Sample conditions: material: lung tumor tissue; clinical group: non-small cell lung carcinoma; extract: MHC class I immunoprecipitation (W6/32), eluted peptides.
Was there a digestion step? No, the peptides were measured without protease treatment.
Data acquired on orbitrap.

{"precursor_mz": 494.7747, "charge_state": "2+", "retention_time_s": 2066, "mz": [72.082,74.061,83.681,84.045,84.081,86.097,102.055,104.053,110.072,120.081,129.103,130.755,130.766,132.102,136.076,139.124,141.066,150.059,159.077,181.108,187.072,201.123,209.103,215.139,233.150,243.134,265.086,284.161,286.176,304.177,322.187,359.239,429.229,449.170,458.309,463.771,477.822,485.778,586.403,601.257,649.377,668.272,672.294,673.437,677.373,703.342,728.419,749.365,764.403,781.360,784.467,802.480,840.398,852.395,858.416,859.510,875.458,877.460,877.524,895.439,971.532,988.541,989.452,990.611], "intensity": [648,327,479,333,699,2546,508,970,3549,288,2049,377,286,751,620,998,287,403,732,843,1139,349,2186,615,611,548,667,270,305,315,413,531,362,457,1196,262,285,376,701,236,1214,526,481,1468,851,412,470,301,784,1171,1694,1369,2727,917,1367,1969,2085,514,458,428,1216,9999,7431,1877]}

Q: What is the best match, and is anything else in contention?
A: GEESKVARL (0.99)

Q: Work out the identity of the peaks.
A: {"132.102": "y1", "359.239": "y3", "458.309": "y4", "586.403": "y5", "673.437": "y6", "802.480": "y7", "187.072": "b2", "429.229": "b8 2+", "784.467": "y7-H2O", "159.077": "a2", "988.541": "prec", "72.082": "V immonium", "84.045": "E-H2O immonium", "84.081": "K-NH3 immonium", "86.097": "L/I immonium", "102.055": "E immonium"}
Likely also present: HAIKSGMDM/2 at m/z 495.23, with y1 150.059, b2 209.103, y2 265.086, b3 322.187, y6 668.272, y7 781.360, y8 852.395